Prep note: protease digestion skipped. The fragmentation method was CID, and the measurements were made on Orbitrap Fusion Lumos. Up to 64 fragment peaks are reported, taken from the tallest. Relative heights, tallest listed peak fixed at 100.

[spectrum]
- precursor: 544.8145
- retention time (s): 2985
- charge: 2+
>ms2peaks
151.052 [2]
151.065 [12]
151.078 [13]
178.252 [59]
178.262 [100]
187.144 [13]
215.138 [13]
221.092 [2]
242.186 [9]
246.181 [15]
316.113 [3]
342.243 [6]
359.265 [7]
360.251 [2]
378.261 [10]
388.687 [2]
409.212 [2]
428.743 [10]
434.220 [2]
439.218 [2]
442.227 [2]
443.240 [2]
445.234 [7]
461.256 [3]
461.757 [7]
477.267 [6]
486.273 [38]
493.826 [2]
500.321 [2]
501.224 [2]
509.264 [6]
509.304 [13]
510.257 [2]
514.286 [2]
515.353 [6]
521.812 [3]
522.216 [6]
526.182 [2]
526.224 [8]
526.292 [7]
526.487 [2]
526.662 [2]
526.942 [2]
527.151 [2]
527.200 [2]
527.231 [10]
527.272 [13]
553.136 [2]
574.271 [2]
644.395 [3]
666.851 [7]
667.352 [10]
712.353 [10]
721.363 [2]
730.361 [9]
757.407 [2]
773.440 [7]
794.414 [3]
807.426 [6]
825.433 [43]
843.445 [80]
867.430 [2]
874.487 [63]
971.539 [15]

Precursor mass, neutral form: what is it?
1087.614 Da, found by subtracting 1.00728 from the m/z and multiplying the difference by 2.

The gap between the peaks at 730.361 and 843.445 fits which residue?
The interval measures 113.084 and matches leucine or isoleucine (L/I), residue mass 113.084.

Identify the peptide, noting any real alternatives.
* TLTEEGVIKV [0.99]

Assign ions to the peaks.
{"843.445": "b8", "874.487": "y8", "825.433": "b8-H2O", "486.273": "b9^2", "246.181": "y2", "971.539": "b9", "215.138": "b2", "187.144": "a2", "712.353": "b7-H2O", "428.743": "y8-H2O^2", "242.186": "internal IK", "730.361": "b7", "773.440": "y7", "359.265": "y3", "515.353": "y5", "477.267": "b9-H2O^2", "644.395": "y6", "316.113": "internal EEG", "574.271": "b5"}